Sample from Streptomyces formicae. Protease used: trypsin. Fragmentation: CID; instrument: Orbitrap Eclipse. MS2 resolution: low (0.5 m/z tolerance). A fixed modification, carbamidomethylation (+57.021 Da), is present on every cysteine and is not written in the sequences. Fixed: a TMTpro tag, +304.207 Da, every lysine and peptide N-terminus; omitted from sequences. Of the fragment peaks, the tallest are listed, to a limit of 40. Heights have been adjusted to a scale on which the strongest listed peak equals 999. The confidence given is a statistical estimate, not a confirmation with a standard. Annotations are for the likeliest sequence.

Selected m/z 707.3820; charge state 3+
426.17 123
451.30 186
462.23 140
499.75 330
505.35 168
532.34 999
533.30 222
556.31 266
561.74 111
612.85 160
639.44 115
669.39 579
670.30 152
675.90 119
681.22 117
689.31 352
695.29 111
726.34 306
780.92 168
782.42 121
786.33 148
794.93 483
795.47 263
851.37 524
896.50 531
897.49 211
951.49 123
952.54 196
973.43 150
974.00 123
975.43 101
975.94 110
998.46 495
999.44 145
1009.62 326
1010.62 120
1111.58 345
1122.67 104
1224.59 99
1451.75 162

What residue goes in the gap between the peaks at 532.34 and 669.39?
A difference of 137.05 is observed; it matches histidine (H), residue mass 137.06.

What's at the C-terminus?
Arginine [R].

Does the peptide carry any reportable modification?
No reportable modification.

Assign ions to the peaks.
- 532.34: y4
- 669.39: y5
- 782.42: y6
- 896.50: y7
- 1009.62: y8
- 505.35: y8^2
- 1122.67: y9
- 561.74: y9^2
- 851.37: b5
- 426.17: b5^2
- 998.46: b6
- 499.75: b6^2
- 1111.58: b7
- 556.31: b7^2
- 1224.59: b8
- 612.85: b8^2
- 1451.75: b10
- 726.34: b10^2
- 794.93: b11^2
- 973.43: b14^2
- 695.29: a3
- 533.30: y4 M+1
- 670.30: y5 M+1
- 897.49: y7 M+1
- 999.44: b6 M+1
- 1010.62: y8 M+1

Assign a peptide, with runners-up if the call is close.
ECEAGFLINLHPFLR
Match confidence: 99%
Other contenders: none found

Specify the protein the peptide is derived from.
Zinc carboxypeptidase (KY5_1872c, A0A291Q522), residues 821 to 835.

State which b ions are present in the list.
b5, b6, b7, b8, b10, b11 and b14.